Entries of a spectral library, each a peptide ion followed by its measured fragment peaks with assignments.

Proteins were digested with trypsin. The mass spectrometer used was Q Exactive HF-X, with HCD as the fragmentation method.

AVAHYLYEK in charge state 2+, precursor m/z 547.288
<peaks>
923.460/0.47 (y7)
880.419/0.18
852.422/0.28 (y6)
818.425/0.18 (b7)
816.412/0.24
738.098/0.18
715.366/0.53 (y5)
655.355/0.25 (b6)
589.285/0.23
589.156/0.17
552.304/0.33 (y4)
542.273/0.29 (b5)
488.914/0.13
462.235/0.42 (y7++)
439.219/0.20 (y3)
426.717/0.25 (y6++)
379.205/0.16 (b4)
375.314/0.13
372.166/0.41 (int(AHY))
336.715/0.14
301.647/0.47
277.155/0.20 (int(YL))
276.192/0.15
265.119/0.15
246.706/0.14
240.134/0.21
215.140/0.18
214.014/0.96
209.103/0.30 (int(AH))
202.666/0.15
201.123/0.17
189.087/0.23
187.144/0.48
187.107/0.15
181.109/0.18 (int(AH-CO))
175.120/0.14
173.129/0.18
171.113/0.54 (b2)
167.082/0.17
158.964/0.20
147.113/0.81 (y1)
143.118/1.00 (a2)
136.076/0.74 (imm. Y)
130.086/0.46 (y1-NH3)
129.102/0.67 (y1-H2O)
110.072/0.48 (imm. H)
102.055/0.30 (imm. E)
</peaks>
ID confidence: 0.99